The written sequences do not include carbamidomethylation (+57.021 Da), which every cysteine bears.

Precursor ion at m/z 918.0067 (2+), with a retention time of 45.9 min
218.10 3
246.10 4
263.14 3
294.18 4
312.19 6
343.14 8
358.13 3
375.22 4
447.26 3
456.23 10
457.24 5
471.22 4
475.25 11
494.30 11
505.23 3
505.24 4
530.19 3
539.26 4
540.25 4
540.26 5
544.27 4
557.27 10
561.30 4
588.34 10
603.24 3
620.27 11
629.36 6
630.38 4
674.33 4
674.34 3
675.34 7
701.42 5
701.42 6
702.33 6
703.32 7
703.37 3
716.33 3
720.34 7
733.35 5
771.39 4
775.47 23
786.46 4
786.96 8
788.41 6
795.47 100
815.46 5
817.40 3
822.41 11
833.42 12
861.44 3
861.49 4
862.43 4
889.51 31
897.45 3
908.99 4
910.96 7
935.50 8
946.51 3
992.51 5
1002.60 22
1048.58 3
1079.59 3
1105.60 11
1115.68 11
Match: NMPITYLINPAISIFK (0.99)
Error: -4.0 ppm
Explained intensity: 64%
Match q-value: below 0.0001
Identified fragments: a2 at 218.10, y2 at 294.18, int PIT at 312.19, b3 at 343.14, b4 at 456.23, int PITY at 475.25, y4 at 494.30, b5-H2O at 539.26, b5-NH3 at 540.25, b5 at 557.27, int PITYL at 588.34, int PAISIF at 629.36, int PITYLI at 701.42, b6-H2O at 702.33, b6 at 720.34, y7 at 775.47, y14-H2O^2 at 786.46, y14-NH3^2 at 786.96, y14^2 at 795.47, b7 at 833.42, y8 at 889.51, precursor-H2O^2 at 908.99, b8 at 946.51, y9 at 1002.60, y10 at 1115.68

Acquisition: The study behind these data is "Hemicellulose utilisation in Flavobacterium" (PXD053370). This sample is of Flavobacterium sp. F52 origin. Sample conditions: strain: DSM2064 (UW101); material: whole cells; medium: minimal A medium with xyloglucan. Proteolytic enzyme: trypsin. Data were collected on Orbitrap Fusion.